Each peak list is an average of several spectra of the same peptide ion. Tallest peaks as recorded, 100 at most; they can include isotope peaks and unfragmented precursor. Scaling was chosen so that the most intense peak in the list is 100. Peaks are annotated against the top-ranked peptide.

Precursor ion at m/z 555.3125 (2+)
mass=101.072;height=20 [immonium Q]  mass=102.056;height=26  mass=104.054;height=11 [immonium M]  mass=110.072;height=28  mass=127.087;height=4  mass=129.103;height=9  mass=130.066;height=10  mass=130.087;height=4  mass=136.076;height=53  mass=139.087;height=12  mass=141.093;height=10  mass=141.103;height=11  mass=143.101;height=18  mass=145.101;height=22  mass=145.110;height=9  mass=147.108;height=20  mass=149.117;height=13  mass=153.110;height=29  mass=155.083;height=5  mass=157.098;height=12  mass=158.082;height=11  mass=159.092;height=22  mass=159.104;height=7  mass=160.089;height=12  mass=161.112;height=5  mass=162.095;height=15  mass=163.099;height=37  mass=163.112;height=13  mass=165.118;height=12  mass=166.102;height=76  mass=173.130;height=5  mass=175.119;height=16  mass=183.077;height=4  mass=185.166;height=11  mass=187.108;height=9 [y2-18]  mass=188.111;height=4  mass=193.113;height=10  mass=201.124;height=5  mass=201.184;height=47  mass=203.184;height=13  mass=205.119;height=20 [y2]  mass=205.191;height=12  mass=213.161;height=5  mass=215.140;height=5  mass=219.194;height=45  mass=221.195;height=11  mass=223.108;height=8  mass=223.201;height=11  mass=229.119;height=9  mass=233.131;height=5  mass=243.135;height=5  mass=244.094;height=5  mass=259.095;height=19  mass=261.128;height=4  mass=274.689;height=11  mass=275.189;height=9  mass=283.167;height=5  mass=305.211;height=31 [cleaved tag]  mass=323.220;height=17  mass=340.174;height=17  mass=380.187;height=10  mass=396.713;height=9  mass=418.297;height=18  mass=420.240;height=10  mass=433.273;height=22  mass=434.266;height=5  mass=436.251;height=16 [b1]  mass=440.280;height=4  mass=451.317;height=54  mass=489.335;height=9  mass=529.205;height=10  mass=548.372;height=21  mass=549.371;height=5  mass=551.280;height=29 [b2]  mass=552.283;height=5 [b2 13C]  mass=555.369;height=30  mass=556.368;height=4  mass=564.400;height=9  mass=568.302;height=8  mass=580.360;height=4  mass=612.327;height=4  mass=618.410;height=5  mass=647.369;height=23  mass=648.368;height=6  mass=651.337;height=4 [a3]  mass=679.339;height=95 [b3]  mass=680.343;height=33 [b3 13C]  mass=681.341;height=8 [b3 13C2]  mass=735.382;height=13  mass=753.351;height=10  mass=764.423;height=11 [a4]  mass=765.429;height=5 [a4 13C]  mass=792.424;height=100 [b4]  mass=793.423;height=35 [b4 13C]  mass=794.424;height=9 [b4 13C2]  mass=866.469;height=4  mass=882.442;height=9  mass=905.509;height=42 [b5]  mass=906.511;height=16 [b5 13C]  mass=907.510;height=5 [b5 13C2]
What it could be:
1. [iTRAQ8plex]-MN[Deamidated]QLLVS (confident)
Molecular formula: C41[13C]7H84N11[15N]O15S | Theoretical neutral mass: 1108.6105 Da | Intensity explained: 31% | From protein: Chaperone protein HtpG (htpG, P0A6Z3) | Taxon: Escherichia coli | Residues whose order the peaks leave open: V6-S7

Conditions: Species sampled: Escherichia coli. The fragmentation method was HCD.